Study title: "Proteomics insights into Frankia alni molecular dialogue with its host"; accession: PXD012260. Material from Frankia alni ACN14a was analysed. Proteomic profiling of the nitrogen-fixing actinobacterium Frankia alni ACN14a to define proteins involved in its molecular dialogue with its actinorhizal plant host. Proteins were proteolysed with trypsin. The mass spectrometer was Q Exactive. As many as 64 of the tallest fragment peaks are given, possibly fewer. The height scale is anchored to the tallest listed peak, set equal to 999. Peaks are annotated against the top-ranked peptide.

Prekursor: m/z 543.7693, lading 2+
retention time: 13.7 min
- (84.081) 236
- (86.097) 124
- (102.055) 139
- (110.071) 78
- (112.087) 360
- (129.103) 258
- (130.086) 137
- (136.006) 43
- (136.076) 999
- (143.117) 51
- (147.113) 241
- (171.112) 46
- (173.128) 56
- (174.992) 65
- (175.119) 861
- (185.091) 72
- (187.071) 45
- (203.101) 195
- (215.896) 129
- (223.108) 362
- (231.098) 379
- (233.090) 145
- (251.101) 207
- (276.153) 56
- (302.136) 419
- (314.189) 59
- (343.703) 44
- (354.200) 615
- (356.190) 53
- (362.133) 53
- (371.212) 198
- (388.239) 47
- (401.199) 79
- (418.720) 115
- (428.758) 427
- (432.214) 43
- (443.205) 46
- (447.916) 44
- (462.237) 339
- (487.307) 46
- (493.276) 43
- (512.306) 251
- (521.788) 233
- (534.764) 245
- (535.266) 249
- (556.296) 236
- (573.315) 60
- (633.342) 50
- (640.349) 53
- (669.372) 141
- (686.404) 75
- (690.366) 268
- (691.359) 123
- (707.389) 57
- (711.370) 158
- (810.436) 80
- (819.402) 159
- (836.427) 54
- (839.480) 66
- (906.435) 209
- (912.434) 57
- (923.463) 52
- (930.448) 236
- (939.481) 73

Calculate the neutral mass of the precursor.
Computed: 1085.524 Da. Method: (m/z − 1.00728) × 2.

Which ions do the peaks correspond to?
| m/z | ion |
|---|---|
| 175.119 | y1 |
| 388.239 | y3 |
| 487.307 | y4 |
| 707.389 | y6 |
| 354.200 | y6++ |
| 836.427 | y7 |
| 418.720 | y7++ |
| 923.463 | y8 |
| 462.237 | y8++ |
| 251.101 | b2 |
| 314.189 | y2-NH3 |
| 371.212 | y3-NH3 |
| 633.342 | y5-NH3 |
| 690.366 | y6-NH3 |
| 819.402 | y7-NH3 |
| 906.435 | y8-NH3 |
| 233.090 | b2-H2O |
| 362.133 | b3-H2O |
| 223.108 | a2 |
| 534.764 | precursor-H2O++ |
| 187.071 | int(EG) |
| 102.055 | imm. E |
| 112.087 | imm. R-NH3 |
| 136.076 | imm. Y |
| 535.266 | precursor-H2O++ isotope |

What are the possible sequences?
YSEGYVGRR
Chance of being right: 0.99
Competing matches: none

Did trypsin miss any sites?
The enzyme failed to cut after R8, giving a count of 1.

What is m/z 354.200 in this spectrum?
mz=354.200; ion=y6++; description=the last 6 residues (GYVGRR), charge 2+